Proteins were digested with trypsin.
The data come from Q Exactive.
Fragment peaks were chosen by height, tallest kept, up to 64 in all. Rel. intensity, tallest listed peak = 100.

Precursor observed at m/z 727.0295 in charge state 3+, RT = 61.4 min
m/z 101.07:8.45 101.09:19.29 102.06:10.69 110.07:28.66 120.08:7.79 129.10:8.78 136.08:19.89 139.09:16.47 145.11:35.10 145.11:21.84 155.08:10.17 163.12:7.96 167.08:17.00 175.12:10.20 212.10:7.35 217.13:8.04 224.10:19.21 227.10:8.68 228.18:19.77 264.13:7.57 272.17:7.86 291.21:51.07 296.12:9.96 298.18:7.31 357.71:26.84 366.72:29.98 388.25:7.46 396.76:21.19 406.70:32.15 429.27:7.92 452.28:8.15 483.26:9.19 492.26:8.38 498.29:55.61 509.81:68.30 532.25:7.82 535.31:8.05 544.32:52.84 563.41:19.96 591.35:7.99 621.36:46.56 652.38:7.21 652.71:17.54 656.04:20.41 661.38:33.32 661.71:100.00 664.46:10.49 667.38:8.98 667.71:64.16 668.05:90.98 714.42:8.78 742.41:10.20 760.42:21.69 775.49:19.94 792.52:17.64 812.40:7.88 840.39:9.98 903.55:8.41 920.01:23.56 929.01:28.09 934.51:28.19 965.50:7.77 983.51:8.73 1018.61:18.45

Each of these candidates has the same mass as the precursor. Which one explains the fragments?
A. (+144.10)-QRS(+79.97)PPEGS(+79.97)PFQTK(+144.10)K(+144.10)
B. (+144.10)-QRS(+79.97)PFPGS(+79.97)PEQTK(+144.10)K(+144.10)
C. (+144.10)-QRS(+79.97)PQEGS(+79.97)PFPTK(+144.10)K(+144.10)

The answer is B, (+144.10)-QRS(+79.97)PFPGS(+79.97)PEQTK(+144.10)K(+144.10). Series b and y, matched ions: 6 for A, 9 for B and 4 for C.

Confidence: 0.99
Peak labels:
| m/z | ion |
|---|---|
| 509.81 | y6²⁺ |
| 498.29 | b3-H3PO4 |
| 544.32 | y7-H3PO4²⁺ |
| 291.21 | y1 |
| 621.36 | y9-H3PO4²⁺ |
| 145.11 | intact tag |
| 396.76 | y4²⁺ |
| 563.41 | y2 |
| 775.49 | y4-NH3 |
| 1018.61 | y6 |
| 792.52 | y4 |
| 102.06 | imm(E) |
| 664.46 | y3 |
| 742.41 | b5-H3PO4 |
| 840.39 | b5 |
| 101.07 | imm(Q) |
| 903.55 | y5-H2O |
| 452.28 | y5-H2O²⁺ |
| 429.27 | b2 |
| 812.40 | a5 |
| 532.25 | b8-H3PO4²⁺ |
| 120.08 | imm(F) |
| 388.25 | y4-NH3²⁺ |
| 298.18 | b4-H3PO4²⁺ |